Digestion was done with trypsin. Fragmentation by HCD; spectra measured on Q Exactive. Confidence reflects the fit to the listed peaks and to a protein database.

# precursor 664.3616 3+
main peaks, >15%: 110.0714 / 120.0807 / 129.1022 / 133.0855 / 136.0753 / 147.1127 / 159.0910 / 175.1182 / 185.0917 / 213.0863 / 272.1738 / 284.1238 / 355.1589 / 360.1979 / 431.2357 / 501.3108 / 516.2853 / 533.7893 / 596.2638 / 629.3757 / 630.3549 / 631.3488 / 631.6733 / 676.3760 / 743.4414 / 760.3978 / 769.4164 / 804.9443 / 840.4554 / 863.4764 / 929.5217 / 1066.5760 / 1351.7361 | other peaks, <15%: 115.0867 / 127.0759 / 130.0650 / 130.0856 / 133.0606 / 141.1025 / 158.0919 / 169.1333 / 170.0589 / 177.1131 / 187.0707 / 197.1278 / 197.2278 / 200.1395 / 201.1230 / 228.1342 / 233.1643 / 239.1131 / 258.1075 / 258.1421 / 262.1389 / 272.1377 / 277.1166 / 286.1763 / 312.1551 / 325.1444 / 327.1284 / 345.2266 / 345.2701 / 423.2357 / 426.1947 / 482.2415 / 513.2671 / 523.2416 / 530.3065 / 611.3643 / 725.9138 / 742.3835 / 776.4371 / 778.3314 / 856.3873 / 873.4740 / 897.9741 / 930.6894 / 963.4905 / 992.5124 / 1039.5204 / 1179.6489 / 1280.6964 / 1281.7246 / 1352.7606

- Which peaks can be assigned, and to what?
  175.1182 -> y1 +R | 345.2266 -> y3 +LG | 501.3108 -> y5 +GV | 630.3549 -> y6 +E | 743.4414 -> y7 +L | 929.5217 -> y8 +W | 1066.5760 -> y9 +H | 533.7893 -> y9++ | 1179.6489 -> y10 +I | 1280.6964 -> y11 +T | 1351.7361 -> y12 +A | 676.3760 -> y12++ | 725.9138 -> y13++ +V | 769.4164 -> y14++ +S | 804.9443 -> y15++ +A | 840.4554 -> y16++ +A | 897.9741 -> y17++ +D | 197.1278 -> b2 +VP | 312.1551 -> b3 +D | 158.0919 -> y1-NH3 | 523.2416 -> b6-H2O | 169.1333 -> a2 | 258.1075 -> internal-DAA | 258.1421 -> internal-ASV | 284.1238 -> internal-PDA | 286.1763 -> internal-ATI | 355.1589 -> internal-PDAA | 423.2357 -> internal-ATIH | 110.0714 -> H immonium | 159.0910 -> W immonium

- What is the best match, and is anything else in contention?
  VPDAASVATIHWLEGVLGR, probability 99%

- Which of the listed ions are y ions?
  y1, y3, y5, y6, y7, y8, y9, y10, y11, y12, y13, y14, y15, y16 and y17.

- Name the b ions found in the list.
  b2 and b3.

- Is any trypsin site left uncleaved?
  There are none.